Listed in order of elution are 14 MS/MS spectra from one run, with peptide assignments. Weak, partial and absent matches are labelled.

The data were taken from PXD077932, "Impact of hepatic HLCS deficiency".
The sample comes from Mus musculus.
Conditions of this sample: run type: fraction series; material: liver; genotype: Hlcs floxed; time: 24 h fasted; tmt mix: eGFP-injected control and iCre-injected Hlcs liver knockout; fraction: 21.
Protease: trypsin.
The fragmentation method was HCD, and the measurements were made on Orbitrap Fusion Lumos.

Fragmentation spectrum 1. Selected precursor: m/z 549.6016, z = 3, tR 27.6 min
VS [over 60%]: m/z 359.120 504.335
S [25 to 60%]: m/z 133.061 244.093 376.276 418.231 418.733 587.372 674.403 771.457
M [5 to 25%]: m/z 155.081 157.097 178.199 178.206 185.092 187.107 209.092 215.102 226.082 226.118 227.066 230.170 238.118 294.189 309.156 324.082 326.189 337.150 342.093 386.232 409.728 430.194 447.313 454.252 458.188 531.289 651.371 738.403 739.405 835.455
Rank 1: DQDVEPGAPSM[Oxidation]GAK[TMT6plex] (99%)
Error: +0.6 ppm
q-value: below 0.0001
Protein match: Bifunctional glutamate/proline--tRNA ligase (Eprs1, Q8CGC7)
Position in protein: 1464-1477
Species: Mus musculus
Measured neutral mass: 1645.783 Da
Fragment ions:
504.335,y3
359.120,b3
376.276,y1
244.093,b2
674.403,y5-CH4SO
587.372,y4-CH4SO
418.231,y6²⁺
771.457,y6-CH4SO
447.313,y2
342.093,b3-NH3
386.232,y6-CH4SO²⁺
226.118,int. PGA
230.170,cleaved tag
155.081,int. PG
227.066,b2-NH3
738.403,y5
651.371,y4
294.189,y4-CH4SO²⁺
187.107,int. DV-CO
185.092,int. PS
835.455,y6
157.097,int. PS-CO
430.194,a4
326.189,y4²⁺
226.082,b2-H2O
458.188,b4
215.102,int. DV

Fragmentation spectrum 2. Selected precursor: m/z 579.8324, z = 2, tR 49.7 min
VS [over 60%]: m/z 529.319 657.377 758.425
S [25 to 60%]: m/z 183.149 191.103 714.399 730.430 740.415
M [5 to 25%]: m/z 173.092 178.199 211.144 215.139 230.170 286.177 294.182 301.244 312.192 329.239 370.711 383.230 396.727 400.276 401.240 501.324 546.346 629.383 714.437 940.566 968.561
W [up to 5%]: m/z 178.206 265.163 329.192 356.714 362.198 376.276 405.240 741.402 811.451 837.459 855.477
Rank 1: [TMT6plex]-VAEQTPLTA (99%)
Error: +0.6 ppm
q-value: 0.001
Protein match: Aldehyde dehydrogenase, mitochondrial (Aldh2, P47738)
Position in protein: 212-220
Species: Mus musculus
Measured neutral mass: 1157.650 Da
Fragment ions:
657.377,b4
758.425,b5
529.319,b3
740.415,b5-H2O
730.430,a5
183.149,int. PL-CO
191.103,y2
400.276,b2
211.144,int. PL
329.239,b1
629.383,a4
312.192,int. TPL
230.170,cleaved tag
383.230,y4-H2O
215.139,int. LT
301.244,a1
940.566,a7
286.177,y3-H2O
968.561,b7
501.324,a3
173.092,y2-H2O
401.240,y4
294.182,int. TPL-H2O
855.477,b6
741.402,b5-NH3

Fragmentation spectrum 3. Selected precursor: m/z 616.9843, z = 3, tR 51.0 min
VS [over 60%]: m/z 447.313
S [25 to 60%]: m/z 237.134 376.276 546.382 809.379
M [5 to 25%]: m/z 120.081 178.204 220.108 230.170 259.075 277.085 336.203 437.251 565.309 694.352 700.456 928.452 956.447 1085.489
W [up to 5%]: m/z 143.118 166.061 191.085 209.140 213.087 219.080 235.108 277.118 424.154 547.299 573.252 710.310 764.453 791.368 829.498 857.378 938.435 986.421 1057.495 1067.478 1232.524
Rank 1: VHVTQEDFEM[Oxidation]AVAK[TMT6plex] (99%)
Error: +1.1 ppm
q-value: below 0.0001
Protein match: 26S proteasome regulatory subunit 8 (Psmc5, P62196)
Position in protein: 376-389
Species: Mus musculus
Measured neutral mass: 1847.931 Da
Fragment ions:
447.313,y2
546.382,y3
809.379,b7
376.276,y1
237.134,b2
1085.489,b9
956.447,b8
120.081,imm. F
336.203,b3
230.170,cleaved tag
700.456,y5-CH4SO
694.352,b6
277.085,int. EM[Oxidation]
565.309,b5
928.452,a8
437.251,b4
259.075,int. EM[Oxidation]-H2O
191.085,int. M[Oxidation]A-CO
209.140,a2
277.118,int. FE
791.368,b7-H2O
764.453,y5
219.080,int. M[Oxidation]A
1232.524,b10
1067.478,b9-H2O
938.435,b8-H2O
547.299,b5-H2O
424.154,int. FEM[Oxidation]
1057.495,a9
829.498,y6-CH4SO

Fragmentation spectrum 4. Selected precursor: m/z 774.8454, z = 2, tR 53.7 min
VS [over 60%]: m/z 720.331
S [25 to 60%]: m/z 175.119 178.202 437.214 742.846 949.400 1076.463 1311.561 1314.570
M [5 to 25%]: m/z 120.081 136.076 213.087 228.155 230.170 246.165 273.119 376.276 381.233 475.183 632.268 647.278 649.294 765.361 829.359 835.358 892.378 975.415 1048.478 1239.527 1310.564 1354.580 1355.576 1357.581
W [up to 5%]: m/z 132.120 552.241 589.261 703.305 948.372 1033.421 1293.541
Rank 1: [TMT6plex]-YTM[Dioxidation]GDAPDFDR (90%)
Error: -0.2 ppm
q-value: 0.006
Measured neutral mass: 1547.676 Da
Fragment ions:
720.331,y6
437.214,y3
175.119,y1
892.378,y8
649.294,y5
230.170,cleaved tag
136.076,imm. Y
829.359,b5
475.183,int. PDFD
632.268,y5-NH3
273.119,y2-NH3
213.087,int. PD
120.081,imm. F
835.358,y7
552.241,y4
703.305,y6-NH3

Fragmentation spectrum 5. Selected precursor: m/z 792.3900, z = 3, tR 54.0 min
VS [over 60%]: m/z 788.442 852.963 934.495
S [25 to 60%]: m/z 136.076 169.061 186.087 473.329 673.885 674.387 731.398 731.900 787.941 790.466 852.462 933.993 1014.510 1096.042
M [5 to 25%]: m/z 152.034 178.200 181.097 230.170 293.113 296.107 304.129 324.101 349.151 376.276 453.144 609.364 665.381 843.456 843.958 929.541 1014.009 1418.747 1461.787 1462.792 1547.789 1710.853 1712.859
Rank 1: GQYC[Carbamidomethyl]YELDETAVRPGYPK[TMT6plex] (99%)
Error: +0.6 ppm
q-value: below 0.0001
Protein match: Vitronectin (Vtn, P29788)
Position in protein: 176-193
Species: Mus musculus
Measured neutral mass: 2374.148 Da
Fragment ions:
788.442,y12²⁺ 13C
186.087,b2
674.387,y10²⁺ 13C
790.466,y5
136.076,imm. Y
731.900,y11²⁺ 13C
673.885,y10²⁺
473.329,y2
852.462,y13²⁺
787.941,y12²⁺
933.993,y14²⁺
731.398,y11²⁺
169.061,b2-NH3
324.101,int. YC[Carbamidomethyl]
296.107,int. YC[Carbamidomethyl]-CO
609.364,y9²⁺
230.170,cleaved tag
843.958,y13-H2O²⁺ 13C
349.151,b3
929.541,y6-NH3
453.144,int. C[Carbamidomethyl]YE
1014.009,y15²⁺
1462.792,y11 13C
376.276,y1
843.456,y13-H2O²⁺
1461.787,y11
293.113,int. YE

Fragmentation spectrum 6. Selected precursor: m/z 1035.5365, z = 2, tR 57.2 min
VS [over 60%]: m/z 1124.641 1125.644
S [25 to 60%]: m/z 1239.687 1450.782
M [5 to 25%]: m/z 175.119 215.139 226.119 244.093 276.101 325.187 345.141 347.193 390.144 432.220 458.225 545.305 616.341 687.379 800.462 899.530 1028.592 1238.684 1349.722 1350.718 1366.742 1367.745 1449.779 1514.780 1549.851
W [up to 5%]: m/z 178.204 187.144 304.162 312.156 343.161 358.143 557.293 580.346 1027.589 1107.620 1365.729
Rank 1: LTDQVM[Oxidation]QNPQVLAALQER (99%)
Error: +0.4 ppm
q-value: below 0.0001
Protein match: Nucleosome assembly protein 1-like 4 (Nap1l4, Q78ZA7)
Position in protein: 27-44
Species: Mus musculus
Measured neutral mass: 2069.058 Da
Fragment ions:
1125.644,y10 13C
1124.641,y10
1239.687,y11 13C
800.462,y7
687.379,y6
1238.684,y11
1449.779,y13-CH4SO
616.341,y5
899.530,y8
1366.742,y12
1350.718,y12-NH3 13C
244.093,int. DQ
175.119,y1
345.141,int. TDQ
545.305,y4
215.139,b2
432.220,y3
1349.722,y12-NH3
226.119,int. PQ
325.187,int. PQV
458.225,b4
276.101,int. M[Oxidation]Q
1028.592,y9 13C
390.144,int. M[Oxidation]QN
1107.620,y10-NH3
1027.589,y9
343.161,int. DQV
187.144,a2
580.346,int. PQVLAA
312.156,b3-H2O
304.162,y2
557.293,b5

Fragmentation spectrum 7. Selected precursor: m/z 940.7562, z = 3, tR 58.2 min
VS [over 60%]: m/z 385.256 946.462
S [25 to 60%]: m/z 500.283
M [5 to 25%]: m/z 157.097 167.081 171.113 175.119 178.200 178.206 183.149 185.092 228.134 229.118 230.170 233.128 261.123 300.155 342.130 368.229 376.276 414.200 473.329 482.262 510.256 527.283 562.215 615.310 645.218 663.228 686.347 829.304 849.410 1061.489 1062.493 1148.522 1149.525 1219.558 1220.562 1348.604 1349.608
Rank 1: IGELNPEDSM[Oxidation]SPSVEASDPYADDPIR (90%)
Error: +0.9 ppm
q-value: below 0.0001
Protein match: Sulfite oxidase, mitochondrial (Suox, Q8R086)
Position in protein: 158-183
Species: Mus musculus
Measured neutral mass: 2819.247 Da
Fragment ions:
385.256,y3
946.462,y8
500.283,y4
300.155,b3
175.119,y1
1220.562,y11 13C
342.130,int. PED
1149.525,y10 13C
849.410,y7
686.347,y6
1148.522,y10
368.229,y3-NH3
233.128,int. PY-CO
527.283,b5
185.092,int. SP
1219.558,y11
228.134,int. LN
615.310,y5
167.081,int. SP-H2O
663.228,int. PEDSM[Oxidation]S
414.200,int. GELN
1349.608,y12 13C
261.123,int. PY
229.118,int. VE
1348.604,y12
1061.489,y9
157.097,int. SP-CO
510.256,b5-NH3
171.113,b2
562.215,int. PYADD

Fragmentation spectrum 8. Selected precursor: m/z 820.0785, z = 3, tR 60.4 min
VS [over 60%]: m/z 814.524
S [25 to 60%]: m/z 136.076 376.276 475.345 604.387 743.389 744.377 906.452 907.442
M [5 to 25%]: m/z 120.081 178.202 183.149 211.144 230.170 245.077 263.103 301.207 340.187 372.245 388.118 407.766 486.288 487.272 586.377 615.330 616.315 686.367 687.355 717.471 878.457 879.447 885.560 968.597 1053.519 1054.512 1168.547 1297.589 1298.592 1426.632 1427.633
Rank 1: [TMT6plex]-AANEAGYFN[Deamidated]EEM[Oxidation]APIEVK[TMT6plex] (95%)
Error: -0.1 ppm
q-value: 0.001
Protein match: 3-ketoacyl-CoA thiolase, mitochondrial (Acaa2, Q8BWT1)
Position in protein: 192-209
Species: Mus musculus
Measured neutral mass: 2457.214 Da
Fragment ions:
814.524,y5
604.387,y3
376.276,y1
743.389,b6
475.345,y2
906.452,b7
136.076,imm. Y
183.149,int. PI-CO
120.081,imm. F
1168.547,b9
230.170,cleaved tag
717.471,y4
686.367,b5
885.560,y6
615.330,b4
878.457,a7
1053.519,b8
1427.633,b11 13C
1298.592,b10 13C
1297.589,b10
340.187,int. PIE
211.144,int. PI
586.377,y3-H2O
372.245,b2
968.597,y7-CH4SO
1426.632,b11
486.288,b3
407.766,y5²⁺
245.077,int. N[Deamidated]E
263.103,int. FN[Deamidated]
301.207,b1

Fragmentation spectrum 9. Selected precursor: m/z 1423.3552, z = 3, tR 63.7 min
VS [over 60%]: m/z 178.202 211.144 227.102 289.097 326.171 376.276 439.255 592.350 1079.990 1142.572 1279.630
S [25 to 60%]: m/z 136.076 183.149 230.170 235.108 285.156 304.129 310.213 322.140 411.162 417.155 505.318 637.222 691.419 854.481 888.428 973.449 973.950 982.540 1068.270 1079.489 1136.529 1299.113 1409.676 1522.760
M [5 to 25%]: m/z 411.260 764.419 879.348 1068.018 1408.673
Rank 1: YASIC[Carbamidomethyl]QQNGLVPIVEPEVLPDGDHDLEHC[Carbamidomethyl]QYVSEK[TMT6plex] (90%)
Error: +0.8 ppm
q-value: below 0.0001
Protein match: Fructose-bisphosphate aldolase B (Aldob, Q91Y97)
Position in protein: 174-208
Species: Mus musculus
Measured neutral mass: 4267.044 Da
Fragment ions:
439.255,int. PIVE
592.350,y3
326.171,int. VEP
376.276,y1
1279.630,y8
1079.990,y16²⁺ 13C
1142.572,y7
691.419,y4
854.481,y5
230.170,cleaved tag
310.213,int. LVP
973.950,y14²⁺ 13C
304.129,b3-H2O
637.222,int. PDGDHD
982.540,y6
322.140,b3
235.108,b2
1409.676,y9 13C
417.155,int. C[Carbamidomethyl]QQ
1079.489,y16²⁺
505.318,y2
285.156,int. NGL
136.076,imm. Y
973.449,y14²⁺
1408.673,y9

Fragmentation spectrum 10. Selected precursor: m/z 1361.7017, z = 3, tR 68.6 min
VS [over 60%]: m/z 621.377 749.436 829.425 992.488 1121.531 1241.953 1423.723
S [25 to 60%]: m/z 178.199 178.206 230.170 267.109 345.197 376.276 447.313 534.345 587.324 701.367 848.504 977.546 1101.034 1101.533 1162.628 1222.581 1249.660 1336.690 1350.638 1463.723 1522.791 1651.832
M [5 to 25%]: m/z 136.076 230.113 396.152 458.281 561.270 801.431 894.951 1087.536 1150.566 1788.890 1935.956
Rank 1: [TMT6plex]-K[TMT6plex]DIEN[Deamidated]QYETQITQIEHEVSSSGQEVQSSAK[TMT6plex] at M+2 (50%); or [TMT6plex]-K[TMT6plex]DIENQYETQITQ[Deamidated]IEHEVSSSGQEVQSSAK[TMT6plex] at M+2 (15%); or [TMT6plex]-K[TMT6plex]DIENQYETQ[Deamidated]ITQIEHEVSSSGQEVQSSAK[TMT6plex] at M+2 (10%); or [TMT6plex]-K[TMT6plex]DIENQ[Deamidated]YETQITQIEHEVSSSGQEVQSSAK[TMT6plex] at M+2 (10%)
Protein match: Keratin, type I cytoskeletal 9 (KRT9, P35527)
Position in protein: 339-368
Species: Homo sapiens
Measured neutral mass: 4082.083 Da (M+2 peak)
Fragment ions, taking the likeliest candidate:
1423.723,y12
621.377,y4
749.436,y5
376.276,y1
1522.791,y13
1336.690,y11
848.504,y6
1162.628,y9
230.170,cleaved tag
1249.660,y10
534.345,y3
1651.832,y14
977.546,y7
447.313,y2
894.951,y15²⁺
396.152,int. EHE
136.076,imm. Y
1788.890,y15

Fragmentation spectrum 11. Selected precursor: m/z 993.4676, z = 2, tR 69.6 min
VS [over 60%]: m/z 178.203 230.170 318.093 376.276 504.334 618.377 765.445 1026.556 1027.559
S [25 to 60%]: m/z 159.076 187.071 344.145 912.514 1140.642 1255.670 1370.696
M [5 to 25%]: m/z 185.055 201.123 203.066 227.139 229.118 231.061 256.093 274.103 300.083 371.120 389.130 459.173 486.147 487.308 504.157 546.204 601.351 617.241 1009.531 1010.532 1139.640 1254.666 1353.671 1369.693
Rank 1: DASDDLDDLNFFNQK[TMT6plex] (99%)
Error: -0.5 ppm
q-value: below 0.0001
Protein match: Eukaryotic translation initiation factor 2 subunit 2 (Eif2s2, Q99L45)
Position in protein: 65-79
Species: Mus musculus
Measured neutral mass: 1984.921 Da
Fragment ions:
618.377,y3
376.276,y1
765.445,y4
230.170,cleaved tag
1027.559,y6 13C
318.093,int. SDD
1026.556,y6
504.334,y2
912.514,y5
159.076,a2
187.071,b2
344.145,int. DDL
229.118,int. DL
504.157,b5
486.147,b5-H2O
201.123,int. DL-CO
203.066,int. SD
1010.532,y6-NH3 13C
389.130,b4
459.173,int. DDLD
1009.531,y6-NH3
274.103,b3
601.351,y3-NH3
487.308,y2-NH3
1139.640,y7
371.120,b4-H2O
1369.693,y9
1254.666,y8
256.093,b3-H2O
231.061,int. DD
185.055,int. SD-H2O
300.083,int. SDD-H2O
617.241,b6

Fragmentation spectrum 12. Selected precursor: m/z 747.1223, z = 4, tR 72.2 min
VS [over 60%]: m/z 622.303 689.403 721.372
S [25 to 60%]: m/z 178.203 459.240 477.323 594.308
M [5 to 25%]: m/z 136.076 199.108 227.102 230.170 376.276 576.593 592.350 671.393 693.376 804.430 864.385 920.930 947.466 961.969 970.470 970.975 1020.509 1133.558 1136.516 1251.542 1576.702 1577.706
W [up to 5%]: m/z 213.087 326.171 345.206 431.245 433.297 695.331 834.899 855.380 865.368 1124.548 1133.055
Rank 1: [TMT6plex]-DNYVPEVSALDQEIIEVDPDTK[TMT6plex] with a calcium ion in place of two protons (+37.947 Da) (unlocalised) (90%)
Protein match: Small ribosomal subunit protein eS17 (Rps17, P63276)
Position in protein: 82-103
Species: Mus musculus
Measured neutral mass: 2984.460 Da
Fragment ions:
622.303,b3
689.403,y4
721.372,b4
459.240,b2
594.308,a3
477.323,y2
227.102,int. PE
136.076,imm. Y
693.376,a4
376.276,y1
592.350,y3
947.466,b6
230.170,cleaved tag
1133.558,b8
804.430,y5
970.975,y15²⁺ 13C
199.108,int. PE-CO
970.470,y15²⁺
671.393,y4-H2O
834.899,y12²⁺
1133.055,y18²⁺
326.171,int. VPE
1124.548,y18-NH3²⁺
213.087,int. DP
431.245,a2
345.206,y4²⁺

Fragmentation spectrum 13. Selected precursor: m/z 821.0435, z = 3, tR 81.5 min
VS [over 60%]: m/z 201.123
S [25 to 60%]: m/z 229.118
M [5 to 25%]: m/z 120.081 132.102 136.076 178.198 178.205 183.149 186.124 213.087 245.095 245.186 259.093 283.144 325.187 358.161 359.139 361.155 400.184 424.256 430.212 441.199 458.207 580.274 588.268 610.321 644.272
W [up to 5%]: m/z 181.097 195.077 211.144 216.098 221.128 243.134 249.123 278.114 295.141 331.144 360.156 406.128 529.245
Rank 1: DIETFYNTTVEEM[Oxidation]PMNVADLI (30%); or DIETFYNTTVEEMPM[Oxidation]NVADLI (25%)
Measured neutral mass: 2460.109 Da
Fragment ions, taking the likeliest candidate:
201.123,a2
229.118,b2
245.095,int. M[Oxidation]P
441.199,b4-H2O
132.102,y1
588.268,b5-H2O
136.076,imm. Y
358.161,b3
120.081,imm. F
245.186,y2
259.093,int. EE
400.184,int. NVAD
221.128,int. TF-CO
216.098,int. NT
243.134,int. IE
406.128,int. EEM[Oxidation]
249.123,int. TF
278.114,int. YN

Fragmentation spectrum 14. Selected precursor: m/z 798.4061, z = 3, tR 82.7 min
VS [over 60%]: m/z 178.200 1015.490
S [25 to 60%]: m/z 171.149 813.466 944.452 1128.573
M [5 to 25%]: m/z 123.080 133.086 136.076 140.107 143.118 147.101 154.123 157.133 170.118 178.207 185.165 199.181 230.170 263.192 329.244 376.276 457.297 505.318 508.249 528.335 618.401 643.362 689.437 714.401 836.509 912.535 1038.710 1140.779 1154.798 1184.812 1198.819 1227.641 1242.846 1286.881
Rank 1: [TMT6plex]-QVADEGDALVAGGVSQTPSYLS (90%)
Error: +0.2 ppm
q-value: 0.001
Measured neutral mass: 2392.196 Da
Fragment ions:
1015.490,b8
944.452,b7
1128.573,b9
528.335,b3
643.362,b4
457.297,b2
230.170,cleaved tag
136.076,imm. Y
1227.641,b10